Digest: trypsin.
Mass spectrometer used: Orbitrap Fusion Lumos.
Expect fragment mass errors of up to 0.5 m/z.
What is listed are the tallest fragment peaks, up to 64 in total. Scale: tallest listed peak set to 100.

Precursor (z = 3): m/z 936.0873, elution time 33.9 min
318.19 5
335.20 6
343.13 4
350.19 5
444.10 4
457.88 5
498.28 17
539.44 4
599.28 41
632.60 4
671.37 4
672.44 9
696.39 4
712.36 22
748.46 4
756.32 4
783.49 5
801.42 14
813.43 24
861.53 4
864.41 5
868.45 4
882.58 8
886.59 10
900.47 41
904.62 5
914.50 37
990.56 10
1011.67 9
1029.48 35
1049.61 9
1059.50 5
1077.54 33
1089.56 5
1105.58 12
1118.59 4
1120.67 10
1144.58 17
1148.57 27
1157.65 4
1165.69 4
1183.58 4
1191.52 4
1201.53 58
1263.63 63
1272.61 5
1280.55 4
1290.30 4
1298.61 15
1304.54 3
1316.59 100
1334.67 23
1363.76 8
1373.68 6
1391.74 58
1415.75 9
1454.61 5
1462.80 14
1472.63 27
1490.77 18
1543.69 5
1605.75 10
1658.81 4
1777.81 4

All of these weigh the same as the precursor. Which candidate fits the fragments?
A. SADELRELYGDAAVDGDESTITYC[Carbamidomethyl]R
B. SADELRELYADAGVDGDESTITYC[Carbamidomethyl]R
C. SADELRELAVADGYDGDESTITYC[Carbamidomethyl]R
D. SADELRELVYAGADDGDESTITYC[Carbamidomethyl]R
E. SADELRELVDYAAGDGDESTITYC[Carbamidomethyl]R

Best fit: B

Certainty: 99%
Fragment annotation: 1316.59 = y11, 1263.63 = b11, 1201.53 = y10, 1391.74 = b13, 599.28 = y4, 900.47 = y7, 914.50 = b8, 1029.48 = y8, 1077.54 = b9, 1148.57 = b10, 1472.63 = y13, 813.43 = y6, 1334.67 = b12, 712.36 = y5, 1490.77 = b14, 498.28 = y3, 1144.58 = y9, 1298.61 = y11-H2O, 1462.80 = a14, 801.42 = b7, 886.59 = a8, 1120.67 = a10, 1605.75 = b15, 672.44 = b6, 1415.75 = y12, 1049.61 = a9, 335.20 = y2, 1373.68 = b13-H2O, 783.49 = b7-H2O, 457.88 = b8 2+, 1543.69 = y14, 318.19 = y2-NH3, 1777.81 = b17, 1183.58 = y10-H2O, 696.39 = b13 2+, 1658.81 = y15, 539.44 = b9 2+